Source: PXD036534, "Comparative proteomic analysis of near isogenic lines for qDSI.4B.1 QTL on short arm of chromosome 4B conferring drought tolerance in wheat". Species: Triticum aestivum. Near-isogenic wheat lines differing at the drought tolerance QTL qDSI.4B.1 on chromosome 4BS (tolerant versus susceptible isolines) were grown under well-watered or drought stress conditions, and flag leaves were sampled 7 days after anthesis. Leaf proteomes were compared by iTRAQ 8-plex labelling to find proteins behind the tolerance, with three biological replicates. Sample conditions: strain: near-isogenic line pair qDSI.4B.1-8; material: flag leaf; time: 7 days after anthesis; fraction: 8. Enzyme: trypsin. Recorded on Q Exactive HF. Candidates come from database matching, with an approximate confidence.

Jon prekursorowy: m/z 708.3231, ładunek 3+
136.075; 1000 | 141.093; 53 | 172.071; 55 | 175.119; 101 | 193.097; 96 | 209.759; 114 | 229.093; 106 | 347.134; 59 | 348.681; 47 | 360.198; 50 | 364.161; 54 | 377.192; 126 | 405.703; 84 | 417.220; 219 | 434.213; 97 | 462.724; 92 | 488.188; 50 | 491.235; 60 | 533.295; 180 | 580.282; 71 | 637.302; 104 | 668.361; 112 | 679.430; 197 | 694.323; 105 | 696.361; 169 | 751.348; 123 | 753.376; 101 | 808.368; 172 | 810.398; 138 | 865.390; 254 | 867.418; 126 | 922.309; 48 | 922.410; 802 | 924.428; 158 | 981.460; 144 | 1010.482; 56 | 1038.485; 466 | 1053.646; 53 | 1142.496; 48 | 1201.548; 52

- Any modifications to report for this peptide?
  Yes, it is modified: an iTRAQ 8-plex tag on the N-terminus.

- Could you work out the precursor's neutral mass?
  Using (m/z − 1.00728) × 3, the mass is 2121.947 Da.

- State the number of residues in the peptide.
  Number of residues: 23.

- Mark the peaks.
  175.119 -> y1+, 360.198 -> y3+, 417.220 -> y4+, 580.282 -> y5+, 637.302 -> y6+, 694.323 -> y7+, 751.348 -> y8+, 808.368 -> y9+, 865.390 -> y10+, 922.410 -> y11+, 1142.496 -> y13+, 533.295 -> b4+, 696.361 -> b5+, 753.376 -> b6+, 810.398 -> b7+, 867.418 -> b8+, 981.460 -> b10+, 1038.485 -> b11+, 1201.548 -> b12+, 668.361 -> a5+, 172.071 -> internal-GGG, 229.093 -> internal-GGGG, 136.075 -> Y immonium

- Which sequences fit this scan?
  (itraq8)-GGGGYGGGGGGYGGGGGGYGGQR [0.99]

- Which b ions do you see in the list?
  b4, b5, b6, b7, b8, b10, b11 and b12.